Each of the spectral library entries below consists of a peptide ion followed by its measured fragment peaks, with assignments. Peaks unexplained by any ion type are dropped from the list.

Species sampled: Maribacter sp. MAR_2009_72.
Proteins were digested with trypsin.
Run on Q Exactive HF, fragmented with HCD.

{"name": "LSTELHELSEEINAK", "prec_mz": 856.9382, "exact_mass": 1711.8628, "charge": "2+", "peakList": [[129.102, 49, "y1-H2O"], [130.086, 17, "y1-NH3"], [147.112, 46, "y1"], [218.149, 48, "y2"], [284.160, 26, "b3-H2O"], [315.167, 24, "y3-NH3"], [332.193, 60, "y3"], [413.202, 24, "b4-H2O"], [431.213, 29, "b4"], [445.275, 34, "y4"], [574.313, 18, "y5"], [585.296, 42, "y10^2"], [681.355, 40, "b6"], [790.398, 41, "y7"], [792.378, 16, "b7-H2O"], [800.385, 22, "y14^2"], [810.399, 60, "b7"], [847.928, 27, "precursor-H2O^2"], [848.425, 45, "precursor-NH3^2"], [903.476, 70, "y8"], [923.490, 37, "b8"], [1032.519, 76, "y9"], [1121.533, 17, "b10-H2O"], [1169.581, 100, "y10"], [1268.596, 59, "b11"], [1381.674, 30, "b12"]]}
Reliability: 99%

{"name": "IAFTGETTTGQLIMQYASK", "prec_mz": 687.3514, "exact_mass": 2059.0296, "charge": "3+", "peakList": [[147.113, 17, "y1"], [157.134, 31, "a2"], [159.077, 11, "internal-TG"], [185.129, 37, "b2"], [186.088, 12, "internal-GQ"], [234.145, 21, "y2"], [260.106, 14, "internal-MQ"], [287.135, 11, "internal-TGQ"], [305.182, 20, "y3"], [468.245, 32, "y4"], [579.278, 14, "y5-NH3"], [596.304, 27, "y5"], [727.345, 100, "y6"], [840.428, 74, "y7"], [953.512, 34, "y8"], [1107.535, 19, "b11"], [1138.601, 16, "y10"], [1220.616, 10, "b12"]]}
Reliability: 99%